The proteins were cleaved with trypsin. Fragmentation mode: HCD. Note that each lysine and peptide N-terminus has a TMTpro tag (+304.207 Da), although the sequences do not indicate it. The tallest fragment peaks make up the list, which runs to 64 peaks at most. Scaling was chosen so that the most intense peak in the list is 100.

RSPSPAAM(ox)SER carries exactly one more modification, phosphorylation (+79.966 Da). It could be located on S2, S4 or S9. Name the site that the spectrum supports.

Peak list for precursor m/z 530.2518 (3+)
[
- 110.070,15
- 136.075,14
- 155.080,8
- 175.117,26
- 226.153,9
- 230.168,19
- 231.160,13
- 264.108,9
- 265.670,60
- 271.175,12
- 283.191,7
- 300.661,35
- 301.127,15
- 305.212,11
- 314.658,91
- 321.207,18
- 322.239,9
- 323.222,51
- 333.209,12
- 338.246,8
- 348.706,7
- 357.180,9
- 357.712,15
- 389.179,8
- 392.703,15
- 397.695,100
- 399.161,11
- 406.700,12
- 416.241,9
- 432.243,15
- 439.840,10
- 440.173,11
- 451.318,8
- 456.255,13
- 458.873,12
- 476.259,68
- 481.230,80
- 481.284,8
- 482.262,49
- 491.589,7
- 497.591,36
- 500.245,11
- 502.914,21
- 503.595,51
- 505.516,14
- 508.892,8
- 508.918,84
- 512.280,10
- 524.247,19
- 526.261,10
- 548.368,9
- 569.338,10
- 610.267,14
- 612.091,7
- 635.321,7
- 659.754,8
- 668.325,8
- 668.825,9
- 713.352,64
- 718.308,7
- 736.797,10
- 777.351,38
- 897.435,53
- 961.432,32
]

The location is S2: RS(ph)PSPAAM(ox)SER. ion(s): b2^2 at 314.658 and y9 at 961.432 | fits: S2 | does not fit: S4. For b2^2 at 314.658, y7 at 777.351 and y9 at 961.432, S2 gives a match and placement on S9 gives none.

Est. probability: 0.95
Fragment ions:
175.117: y1
231.160: b1^2
265.670: b2-H3PO4^2
305.212: whole tag
314.658: b2^2
357.180: y7-CH4SO^2
357.712: b4-H3PO4^2
389.179: y7^2
397.695: b4-H2O^2
406.700: b4^2
497.591: precursor-H3PO4^3
508.918: precursor-CH4SO^3
524.247: precursor-H2O^3
526.261: b7^2
713.352: y7-CH4SO
777.351: y7
897.435: y9-CH4SO
961.432: y9